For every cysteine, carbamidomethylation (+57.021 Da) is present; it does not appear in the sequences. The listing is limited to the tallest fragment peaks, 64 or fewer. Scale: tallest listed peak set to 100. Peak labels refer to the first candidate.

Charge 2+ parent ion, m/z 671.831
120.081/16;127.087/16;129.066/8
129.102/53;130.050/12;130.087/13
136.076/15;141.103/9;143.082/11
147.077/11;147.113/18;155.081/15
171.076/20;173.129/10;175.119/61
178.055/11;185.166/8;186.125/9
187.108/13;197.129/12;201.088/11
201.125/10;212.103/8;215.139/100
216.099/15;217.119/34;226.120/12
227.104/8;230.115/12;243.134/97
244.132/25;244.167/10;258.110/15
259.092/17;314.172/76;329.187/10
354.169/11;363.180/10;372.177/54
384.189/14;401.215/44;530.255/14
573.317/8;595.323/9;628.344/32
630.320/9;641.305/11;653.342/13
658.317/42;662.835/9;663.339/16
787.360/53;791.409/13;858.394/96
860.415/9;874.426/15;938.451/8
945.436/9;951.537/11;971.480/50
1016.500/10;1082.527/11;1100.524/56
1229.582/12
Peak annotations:
175.12,y1 +R
401.22,y3 +PE
530.26,y4 +E
658.32,y5 +Q
787.36,y6 +E
858.39,y7 +A
971.48,y8 +L
1100.52,y9 +E
243.13,b2 +LE
372.18,b3 +E
384.19,y3-NH3
354.17,b3-H2O
215.14,a2
201.09,internal AE
227.10,internal EP
230.12,internal EQ-CO
258.11,internal EQ
259.09,internal EE
314.17,internal ELA
Interpretation: LEELAEQEPER, 0.99
Modifications: none
Calculated monoisotopic mass: 1341.6412 Da
Explained intensity: 57%
Cleavages seen: 8 of 10
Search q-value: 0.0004
Precursor neutral mass: 1341.647 Da
Order not shown by the fragments: L1-E2, P9-E10

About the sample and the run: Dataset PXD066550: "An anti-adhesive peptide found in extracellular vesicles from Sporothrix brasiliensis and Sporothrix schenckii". The sample comes from Sporothrix sp. Cleaved with trypsin. Acquisition details: instrument Orbitrap Exploris 480, fragmentation HCD.